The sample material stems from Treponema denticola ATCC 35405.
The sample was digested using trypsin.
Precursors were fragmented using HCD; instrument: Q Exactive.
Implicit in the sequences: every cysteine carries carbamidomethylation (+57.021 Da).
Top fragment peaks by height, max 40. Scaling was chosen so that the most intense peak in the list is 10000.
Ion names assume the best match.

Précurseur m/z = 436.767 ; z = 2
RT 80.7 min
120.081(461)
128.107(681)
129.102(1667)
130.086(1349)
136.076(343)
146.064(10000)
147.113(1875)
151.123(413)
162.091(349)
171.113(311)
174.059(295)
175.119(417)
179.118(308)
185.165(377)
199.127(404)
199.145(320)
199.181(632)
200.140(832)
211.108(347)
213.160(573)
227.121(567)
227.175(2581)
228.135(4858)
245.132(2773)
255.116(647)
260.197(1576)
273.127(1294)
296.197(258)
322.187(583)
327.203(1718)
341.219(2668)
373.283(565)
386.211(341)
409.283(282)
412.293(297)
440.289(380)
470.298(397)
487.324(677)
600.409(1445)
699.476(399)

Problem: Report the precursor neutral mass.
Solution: Multiplying (m/z − 1.00728) by 2 gives a neutral mass of 871.519 Da.

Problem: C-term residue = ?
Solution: It is lysine (K).

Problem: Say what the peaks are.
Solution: [(129.10, "y1-H2O"), (130.09, "y1-NH3"), (146.06, "a1"), (147.11, "y1"), (174.06, "b1"), (185.17, "VL-CO internal"), (199.18, "LL-CO internal"), (200.14, "LN-CO internal"), (213.16, "VL internal"), (227.18, "LL internal"), (228.14, "LN internal"), (245.13, "a2"), (255.12, "b2-H2O"), (260.20, "y2"), (273.13, "b2"), (327.20, "VLN internal"), (341.22, "LNL internal"), (373.28, "y3"), (386.21, "b3"), (440.29, "VLNL internal"), (470.30, "y4-NH3"), (487.32, "y4"), (600.41, "y5"), (699.48, "y6")]

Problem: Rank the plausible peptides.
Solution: (ac)-MVLNLLK
Assignment confidence: 0.85
Could also be: other - 0.15

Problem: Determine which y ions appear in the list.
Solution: y1, y2, y3, y4, y5 and y6.

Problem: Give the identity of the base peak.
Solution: Peak at m/z 146.064, assigned a1: the first residue (M), charge 1+, minus CO.

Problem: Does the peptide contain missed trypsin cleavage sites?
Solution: Missed cleavages: none.